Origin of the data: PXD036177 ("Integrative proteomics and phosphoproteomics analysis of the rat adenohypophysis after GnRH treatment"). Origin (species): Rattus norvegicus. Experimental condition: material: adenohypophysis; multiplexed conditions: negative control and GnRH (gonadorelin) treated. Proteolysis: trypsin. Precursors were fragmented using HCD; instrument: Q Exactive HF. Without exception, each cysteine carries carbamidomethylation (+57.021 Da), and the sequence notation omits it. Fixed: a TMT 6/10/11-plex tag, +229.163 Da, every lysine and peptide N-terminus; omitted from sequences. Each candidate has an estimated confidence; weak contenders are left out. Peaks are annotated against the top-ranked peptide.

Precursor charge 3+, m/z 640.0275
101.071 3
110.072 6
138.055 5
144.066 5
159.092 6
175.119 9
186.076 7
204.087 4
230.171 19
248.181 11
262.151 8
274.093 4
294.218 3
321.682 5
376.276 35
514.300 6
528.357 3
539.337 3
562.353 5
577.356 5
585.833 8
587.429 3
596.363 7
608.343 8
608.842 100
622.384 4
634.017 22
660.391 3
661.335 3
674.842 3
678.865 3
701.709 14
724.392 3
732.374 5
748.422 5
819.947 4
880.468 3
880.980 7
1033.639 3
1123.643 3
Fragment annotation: 376.276 -> y1; 562.353 -> y2; 748.422 -> y4; 587.429 -> b1; 294.218 -> b1++; 585.833 -> b7++; 678.865 -> b9++; 159.092 -> immonium W; 230.171 -> cleaved tag
Call: KPNEGADGQ[Deamidated]WK, low
Measured neutral mass: 1917.061 Da